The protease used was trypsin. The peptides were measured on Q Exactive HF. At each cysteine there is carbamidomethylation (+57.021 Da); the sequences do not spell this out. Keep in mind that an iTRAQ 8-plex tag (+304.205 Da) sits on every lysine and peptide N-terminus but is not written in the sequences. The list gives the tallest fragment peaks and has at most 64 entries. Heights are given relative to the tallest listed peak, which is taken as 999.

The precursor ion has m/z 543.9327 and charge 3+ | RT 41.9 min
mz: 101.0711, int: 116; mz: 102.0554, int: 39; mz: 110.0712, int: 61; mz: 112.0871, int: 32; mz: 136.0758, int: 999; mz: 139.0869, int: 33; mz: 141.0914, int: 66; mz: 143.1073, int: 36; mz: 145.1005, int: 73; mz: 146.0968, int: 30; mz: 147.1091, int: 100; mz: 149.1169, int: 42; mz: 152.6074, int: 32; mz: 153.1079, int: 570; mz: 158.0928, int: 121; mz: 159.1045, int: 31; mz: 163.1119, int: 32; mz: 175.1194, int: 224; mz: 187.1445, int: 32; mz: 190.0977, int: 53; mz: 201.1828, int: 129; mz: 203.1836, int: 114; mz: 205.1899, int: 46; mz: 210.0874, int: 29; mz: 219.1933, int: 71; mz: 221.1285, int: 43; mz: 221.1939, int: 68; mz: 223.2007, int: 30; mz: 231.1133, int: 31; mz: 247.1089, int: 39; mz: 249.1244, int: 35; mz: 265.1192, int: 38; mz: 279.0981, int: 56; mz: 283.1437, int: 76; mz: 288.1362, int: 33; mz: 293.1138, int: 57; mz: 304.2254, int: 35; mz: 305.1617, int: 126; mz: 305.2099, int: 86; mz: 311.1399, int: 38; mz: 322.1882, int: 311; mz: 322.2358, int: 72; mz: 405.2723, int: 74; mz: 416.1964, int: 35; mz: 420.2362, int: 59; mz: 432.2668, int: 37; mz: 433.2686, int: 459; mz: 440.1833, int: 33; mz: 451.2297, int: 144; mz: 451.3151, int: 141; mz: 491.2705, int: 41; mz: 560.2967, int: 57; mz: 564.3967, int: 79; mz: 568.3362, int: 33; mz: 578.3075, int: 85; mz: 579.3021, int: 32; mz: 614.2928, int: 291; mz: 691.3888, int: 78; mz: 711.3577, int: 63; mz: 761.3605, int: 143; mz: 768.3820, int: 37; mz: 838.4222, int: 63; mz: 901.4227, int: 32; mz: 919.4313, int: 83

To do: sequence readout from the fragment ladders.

With a charge of 3+, the precursor at m/z 543.9327 amounts to 1628.776 Da as a neutral molecule.

y series read C-terminus first; origin at water plus a proton (19.018):
y1 175.1194: +156.1016 = R
y2 322.1882: +147.0688 = F
y3 451.2297: +129.0415 = E
y4 614.2928: +163.0631 = Y
y5 761.3605: +147.0677 = F
y7 919.4313: +158.0708 = possibly A + S, or G + T
Delta mass, final y ion to intact peptide (MH+): 710.35 = residues left unassigned

b ions: N-terminus first, starting mass one proton (1.007):
b1 433.2686: +432.2613 = Q with the terminal +304.21
b3 711.3577: +278.0891 = possibly D + Y, or F + M, or M + M(+15.99)
b4 768.3820: +57.0243 = G

Given the precursor mass, the b ion at 768.3820 and the y ion at 761.3605 break bonds that are 101.05 apart: T

These singly charged ions give only part of the sequence: Q{278.0891}GTFYEFR.

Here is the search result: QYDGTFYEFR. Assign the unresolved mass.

YD accounts for the 278.0891 gap (calc. 278.090).
Peptide mass: 1628.778 Da (calculated).

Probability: 99%
Explained peaks: immonium Q (101.0711); immonium E (102.0554); immonium R-NH3 (112.0871); immonium Y (136.0758); y1-NH3 (158.0928); y1 (175.1194); internal TF-CO (221.1285); internal TF-H2O (231.1133); internal TF (249.1244); internal YE-CO (265.1192); internal YD (279.0981); internal FY-CO (283.1437); internal YE (293.1138); y2-NH3 (305.1617); whole tag (305.2099); internal FY (311.1399); y2 (322.1882); a1 (405.2723); b1 (433.2686); internal FYE (440.1833); y3 (451.2297); a2 (568.3362); b2-NH3 (579.3021); y4 (614.2928); b3 (711.3577); y5 (761.3605); b4 (768.3820); y7-H2O (901.4227); y7 (919.4313)